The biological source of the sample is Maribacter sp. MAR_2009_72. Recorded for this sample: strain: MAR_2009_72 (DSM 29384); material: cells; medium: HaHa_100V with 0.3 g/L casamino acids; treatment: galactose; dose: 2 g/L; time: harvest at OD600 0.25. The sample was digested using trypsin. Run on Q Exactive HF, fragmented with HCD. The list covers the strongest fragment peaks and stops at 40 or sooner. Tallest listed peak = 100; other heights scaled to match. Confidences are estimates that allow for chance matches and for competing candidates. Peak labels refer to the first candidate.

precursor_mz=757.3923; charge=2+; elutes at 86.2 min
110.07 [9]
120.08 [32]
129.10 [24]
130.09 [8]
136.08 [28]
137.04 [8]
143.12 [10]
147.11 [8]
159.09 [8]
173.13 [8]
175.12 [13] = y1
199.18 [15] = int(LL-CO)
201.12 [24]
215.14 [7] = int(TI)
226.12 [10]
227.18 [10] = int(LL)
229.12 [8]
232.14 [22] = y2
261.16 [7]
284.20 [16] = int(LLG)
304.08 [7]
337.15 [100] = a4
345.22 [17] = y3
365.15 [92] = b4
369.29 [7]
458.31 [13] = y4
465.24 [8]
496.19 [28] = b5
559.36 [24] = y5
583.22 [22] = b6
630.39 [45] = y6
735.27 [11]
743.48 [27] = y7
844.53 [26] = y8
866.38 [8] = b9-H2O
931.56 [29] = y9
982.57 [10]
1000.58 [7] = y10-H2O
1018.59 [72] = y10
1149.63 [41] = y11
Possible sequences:
* GGDIMSSTIATLLGR, carrying a sodium ion in place of a proton (+21.982 Da) at an undetermined site (strong)
Neutral mass: 1512.770 Da